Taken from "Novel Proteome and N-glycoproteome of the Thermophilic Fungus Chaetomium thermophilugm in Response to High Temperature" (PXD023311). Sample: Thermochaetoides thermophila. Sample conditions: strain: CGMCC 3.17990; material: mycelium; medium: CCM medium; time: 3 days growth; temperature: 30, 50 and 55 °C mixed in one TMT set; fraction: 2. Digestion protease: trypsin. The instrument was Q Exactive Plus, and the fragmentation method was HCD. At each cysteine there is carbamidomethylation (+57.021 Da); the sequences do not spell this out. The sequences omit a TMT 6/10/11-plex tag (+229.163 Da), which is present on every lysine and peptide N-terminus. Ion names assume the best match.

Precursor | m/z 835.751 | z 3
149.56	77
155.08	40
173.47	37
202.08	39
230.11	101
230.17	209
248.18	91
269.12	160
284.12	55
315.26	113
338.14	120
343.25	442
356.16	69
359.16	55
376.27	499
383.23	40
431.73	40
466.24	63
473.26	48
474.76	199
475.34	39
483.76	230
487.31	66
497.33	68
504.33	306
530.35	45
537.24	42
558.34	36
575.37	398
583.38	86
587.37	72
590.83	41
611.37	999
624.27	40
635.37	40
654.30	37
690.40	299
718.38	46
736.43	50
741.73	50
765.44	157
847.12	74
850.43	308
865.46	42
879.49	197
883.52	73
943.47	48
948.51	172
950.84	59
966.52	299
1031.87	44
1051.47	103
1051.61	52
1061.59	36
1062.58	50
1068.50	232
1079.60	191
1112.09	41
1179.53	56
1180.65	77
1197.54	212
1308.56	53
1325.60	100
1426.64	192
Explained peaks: b4+ at 611.37, y1+ at 376.27, b1+ at 343.25, y3+ at 575.37, y5+ at 850.43, y2+ at 504.33, y4+ at 690.40, b8+ at 966.52, y6+ at 1068.50, y7+ at 1197.54, cleaved tag at 230.17, b7+ at 879.49, y9+ at 1426.64, b9+ at 1079.60, b8-H2O+ at 948.51, internal PGN at 269.12, b6+ at 765.44, a1+ at 315.26, y6-NH3+ at 1051.47, internal TQ at 230.11, y8+ at 1325.60, a4+ at 583.38, b10+ at 1180.65, internal PGNS at 356.16, b3+ at 497.33, y2-NH3+ at 487.31, y7-H2O+ at 1179.53, internal TQE at 359.16, y8-NH3+ at 1308.56, a9+ at 1051.61, b9-NH3+ at 1062.58, internal PGNPGN at 537.24, internal PG at 155.08, internal NS at 202.08, y8-H2O++ at 654.30, b9-H2O+ at 1061.59, y3-NH3+ at 558.34
Proposed peptide: IPGNPGNSITQEW(diox)CDAQK
Est. probability: 0.90
Intensity explained: 78%
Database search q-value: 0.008
Species: Chaetomium thermophilum
Measured neutral mass: 2504.231 Da
Residues the ladder does not order: P2-G3, P5-G6